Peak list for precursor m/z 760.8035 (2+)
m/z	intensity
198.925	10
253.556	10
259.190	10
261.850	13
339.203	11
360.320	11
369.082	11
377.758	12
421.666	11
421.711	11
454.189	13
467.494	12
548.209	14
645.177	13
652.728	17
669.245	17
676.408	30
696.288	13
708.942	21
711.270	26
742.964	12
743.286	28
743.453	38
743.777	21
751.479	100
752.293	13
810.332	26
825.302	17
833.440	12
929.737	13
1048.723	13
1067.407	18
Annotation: [(454.189, "y4"), (696.288, "y6"), (810.332, "y7"), (548.209, "b5"), (711.270, "b6"), (825.302, "b7"), (1067.407, "b9"), (752.293, "p-NH3²⁺")]
Shortlist:
  NDFGNYNNQSSNF - 0.90
PTMs: none
Chemical formula: C64H85N19O25
Precursor error: -2.6 ppm
Order not fixed by the main ion series: N1-N5, N8-Q9, S10-F13

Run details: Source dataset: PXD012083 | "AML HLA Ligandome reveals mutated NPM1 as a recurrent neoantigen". This sample is of Homo sapiens origin. Experimental condition: material: peripheral blood mononuclear cells; clinical group: acute myeloid leukemia; extract: HLA-bound peptides (immunoprecipitation). No enzymatic digestion preceded the measurement of these peptides. Frag. method: CID.